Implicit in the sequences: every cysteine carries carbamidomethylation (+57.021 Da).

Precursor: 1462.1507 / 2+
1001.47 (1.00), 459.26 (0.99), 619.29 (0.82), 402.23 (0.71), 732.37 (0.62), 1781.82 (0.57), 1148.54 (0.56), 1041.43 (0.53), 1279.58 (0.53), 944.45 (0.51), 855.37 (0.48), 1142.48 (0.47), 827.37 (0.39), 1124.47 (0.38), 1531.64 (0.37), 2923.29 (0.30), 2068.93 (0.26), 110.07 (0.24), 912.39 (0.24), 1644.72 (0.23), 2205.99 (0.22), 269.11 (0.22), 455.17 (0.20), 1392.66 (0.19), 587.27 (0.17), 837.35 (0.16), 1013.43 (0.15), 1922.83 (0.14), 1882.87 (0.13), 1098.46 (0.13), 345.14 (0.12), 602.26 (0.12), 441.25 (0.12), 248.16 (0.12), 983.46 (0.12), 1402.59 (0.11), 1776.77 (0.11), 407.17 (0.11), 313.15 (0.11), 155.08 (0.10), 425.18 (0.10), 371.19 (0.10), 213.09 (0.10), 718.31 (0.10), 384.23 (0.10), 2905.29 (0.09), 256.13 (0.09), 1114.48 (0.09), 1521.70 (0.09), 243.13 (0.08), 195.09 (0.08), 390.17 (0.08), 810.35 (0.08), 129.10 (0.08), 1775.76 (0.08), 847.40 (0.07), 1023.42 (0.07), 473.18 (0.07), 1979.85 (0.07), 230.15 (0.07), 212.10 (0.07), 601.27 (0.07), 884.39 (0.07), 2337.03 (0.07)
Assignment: LEQTDMHGETPYEIMFGPDICGPGTK
Confidence: 0.99
Modified residues: only the fixed ones
Calculated mass: 2922.2874 Da
Precursor mass error: -0.2 ppm
Residues the ladder does not order: L1-E2, T4-D5, P11-Y12, P23-G24, T25-K26
Labelled peaks:
110.07: immonium H
129.10: y1-H2O
155.08: int GP
195.09: int HG
212.10: int GPG
213.09: int PD
230.15: y2-H2O
243.13: b2
248.16: y2
256.13: int PGT
269.11: int MH
313.15: int GPGT
345.14: int QTD
371.19: b3
384.23: y4-H2O
390.17: int PYE
402.23: y4
425.18: int HGET
441.25: y5-H2O
455.17: int MHGE
459.26: y5
587.27: b5
601.27: y6-H2O
602.26: y6-NH3
619.29: y6
718.31: b6
732.37: y7
827.37: a7
837.35: b7-H2O
847.40: y8
855.37: b7
884.39: a8
912.39: b8
944.45: y9
983.46: y10-H2O
1001.47: y10
1013.43: a9
1023.42: b9-H2O
1041.43: b9
1114.48: a10
1124.47: b10-H2O
1142.48: b10
1148.54: y11
1279.58: y12
1392.66: y13
1402.59: b12
1521.70: y14
1531.64: b13
1644.72: b14
1775.76: b15
1776.77: b15 13C
1781.82: y16
1882.87: y17
1922.83: b16
1979.85: b17
2068.93: y19
2205.99: y20
2337.03: y21
2923.29: precursor

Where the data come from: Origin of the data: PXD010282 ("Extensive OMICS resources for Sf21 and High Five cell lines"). The study covers Spodoptera frugiperda and Trichoplusia ni. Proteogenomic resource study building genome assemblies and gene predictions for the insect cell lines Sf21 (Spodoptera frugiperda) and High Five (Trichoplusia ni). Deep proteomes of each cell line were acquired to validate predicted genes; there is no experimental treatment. Experimental condition: strain: Sf21; material: cells; extract: tryptic peptides, high pH reversed-phase prefractionated; method: MaxQuant Andromeda peak list, HCD FTMS. Enzyme: trypsin. Peaks come from MaxQuant's processed lists, in which most multiply charged fragments are given as 1+.